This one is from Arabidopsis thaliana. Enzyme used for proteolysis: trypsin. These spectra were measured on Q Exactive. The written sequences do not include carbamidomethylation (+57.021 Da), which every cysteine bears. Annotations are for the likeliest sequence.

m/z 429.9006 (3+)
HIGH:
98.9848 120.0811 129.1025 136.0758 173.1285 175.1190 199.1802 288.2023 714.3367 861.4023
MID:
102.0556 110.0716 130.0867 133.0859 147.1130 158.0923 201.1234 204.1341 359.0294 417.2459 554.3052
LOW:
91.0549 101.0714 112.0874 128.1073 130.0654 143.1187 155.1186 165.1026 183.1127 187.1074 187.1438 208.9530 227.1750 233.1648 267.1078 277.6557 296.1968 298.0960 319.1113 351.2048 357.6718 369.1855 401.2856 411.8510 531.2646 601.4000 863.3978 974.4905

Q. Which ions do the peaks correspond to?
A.
ion	m/z
y1 +R	175.1190
y2 +L	288.2023
y3 +E	417.2459
y4 +H	554.3052
y4(2+)	277.6557
y5 +C	714.3367
y5(2+)	357.6718
y6 +F	861.4023
y7 +L	974.4905
y8(2+) +S	531.2646
b2 +IL	227.1750
y1-NH3	158.0923
b3-H2O	296.1968
a2	199.1802
int. LS-CO	173.1285
int. LS-H2O	183.1127
int. LS	201.1234
int. HE	267.1078
int. CH	298.0960
imm. E	102.0556
imm. H	110.0716
imm. R-NH3	112.0874
imm. F	120.0811

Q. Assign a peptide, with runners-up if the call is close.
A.
1) ILSLFCHELR, probability 99%

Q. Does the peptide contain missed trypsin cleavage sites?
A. Zero missed sites.